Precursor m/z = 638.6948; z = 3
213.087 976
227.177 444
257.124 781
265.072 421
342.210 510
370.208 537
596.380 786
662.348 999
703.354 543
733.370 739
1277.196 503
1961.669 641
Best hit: AGAGIILIPDIFAISNNSK
Assignment confidence: very likely
Lower-ranked matches: -
Modified residues: none | Precursor mass error: +0.2 ppm | Cleavages seen: 5 of 18 | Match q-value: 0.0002 | Measured neutral mass: 1913.063 Da
Peak assignments: 213.09 -> PD internal, 227.18 -> II internal, 257.12 -> b4, 370.21 -> b5, 596.38 -> b7, 662.35 -> y6, 733.37 -> y7

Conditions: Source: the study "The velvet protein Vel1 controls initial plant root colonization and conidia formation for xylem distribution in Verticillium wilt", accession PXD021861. The sample was taken from Verticillium dahliae JR2. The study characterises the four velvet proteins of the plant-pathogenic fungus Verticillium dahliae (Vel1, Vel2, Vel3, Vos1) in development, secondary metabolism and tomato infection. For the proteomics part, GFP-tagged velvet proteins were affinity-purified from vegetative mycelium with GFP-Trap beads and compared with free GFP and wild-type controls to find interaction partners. The protease used was trypsin. The instrument used was Q Exactive HF. Peaks come from MaxQuant's processed lists, in which most multiply charged fragments are given as 1+.